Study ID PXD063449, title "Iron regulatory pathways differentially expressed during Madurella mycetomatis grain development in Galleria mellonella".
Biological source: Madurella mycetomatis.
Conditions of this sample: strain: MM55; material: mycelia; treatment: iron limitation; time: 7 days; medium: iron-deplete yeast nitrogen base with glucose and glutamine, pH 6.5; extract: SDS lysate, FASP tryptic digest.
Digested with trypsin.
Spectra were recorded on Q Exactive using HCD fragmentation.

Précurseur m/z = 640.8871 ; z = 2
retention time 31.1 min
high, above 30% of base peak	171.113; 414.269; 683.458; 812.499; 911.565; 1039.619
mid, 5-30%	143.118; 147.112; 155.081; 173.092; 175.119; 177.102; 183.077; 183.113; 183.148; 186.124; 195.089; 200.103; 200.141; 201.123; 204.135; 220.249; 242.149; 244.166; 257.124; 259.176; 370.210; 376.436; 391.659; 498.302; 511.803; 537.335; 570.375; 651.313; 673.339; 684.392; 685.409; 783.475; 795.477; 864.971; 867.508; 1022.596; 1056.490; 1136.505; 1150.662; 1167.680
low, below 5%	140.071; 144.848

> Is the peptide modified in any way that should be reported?
No reportable modification.

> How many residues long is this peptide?
12 residues long.

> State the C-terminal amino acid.
The residue is lysine (K).

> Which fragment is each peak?
147.112 y1 +K; 204.135 y2 +G; 414.269 y4 +PL; 570.375 y5 +R; 683.458 y6 +L; 812.499 y7 +E; 911.565 y8 +V; 1039.619 y9 +Q; 1167.680 y11 +GA; 171.113 b2 +LG; 242.149 b3 +A; 370.210 b4 +Q; 867.508 b8; 186.124 y2-H2O; 795.477 y7-NH3; 1022.596 y9-NH3; 511.803 y9-NH3++; 1150.662 y11-NH3; 143.118 a2; 200.103 internal AQ; 257.124 internal GAQ; 498.302 internal VELR

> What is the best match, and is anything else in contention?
{"LGAQVELRPLGK": "99%"}

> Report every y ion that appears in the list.
y1, y2, y4, y5, y6, y7, y8, y9 and y11.

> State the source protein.
Cys-Gly metallodipeptidase dug1 (MMYC01_205221, A0A175W7S5), residues 56 to 67.

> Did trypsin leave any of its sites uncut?
Zero.